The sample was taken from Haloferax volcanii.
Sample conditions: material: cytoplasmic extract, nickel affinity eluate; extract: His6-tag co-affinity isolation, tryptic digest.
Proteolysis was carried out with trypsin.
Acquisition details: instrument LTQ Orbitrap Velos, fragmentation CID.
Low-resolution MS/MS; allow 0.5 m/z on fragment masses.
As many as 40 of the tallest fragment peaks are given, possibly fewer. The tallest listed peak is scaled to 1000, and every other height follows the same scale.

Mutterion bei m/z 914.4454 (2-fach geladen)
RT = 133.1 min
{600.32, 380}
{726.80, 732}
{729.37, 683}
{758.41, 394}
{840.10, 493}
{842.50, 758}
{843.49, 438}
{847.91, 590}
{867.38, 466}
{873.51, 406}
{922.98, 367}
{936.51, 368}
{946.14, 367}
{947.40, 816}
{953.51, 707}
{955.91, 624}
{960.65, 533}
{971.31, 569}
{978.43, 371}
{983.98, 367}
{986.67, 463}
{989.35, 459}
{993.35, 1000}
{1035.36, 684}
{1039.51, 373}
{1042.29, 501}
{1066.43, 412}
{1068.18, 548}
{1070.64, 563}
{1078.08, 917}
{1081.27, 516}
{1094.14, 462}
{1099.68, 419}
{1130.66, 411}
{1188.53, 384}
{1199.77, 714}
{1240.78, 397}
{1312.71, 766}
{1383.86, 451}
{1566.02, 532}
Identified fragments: {"y5": 600.32, "y6": 729.37, "y7": 842.50, "y8": 955.91, "y9": 1070.64, "y10": 1199.77, "y11": 1312.71, "y12": 1383.86, "b7": 758.41, "b8": 873.51, "b9": 986.67, "b10": 1099.68, "b14": 1566.02, "y7 M+1": 843.49}
Ranked matches: {"MELAAIEDLIESHIED": "very likely, 90%"}
Molecular formula: C78H126N18O30S; Explained intensity: 35%; Bond coverage: 9 of 15; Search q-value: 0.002; Species: Haloferax volcanii; Precursor neutral mass: 1826.876 Da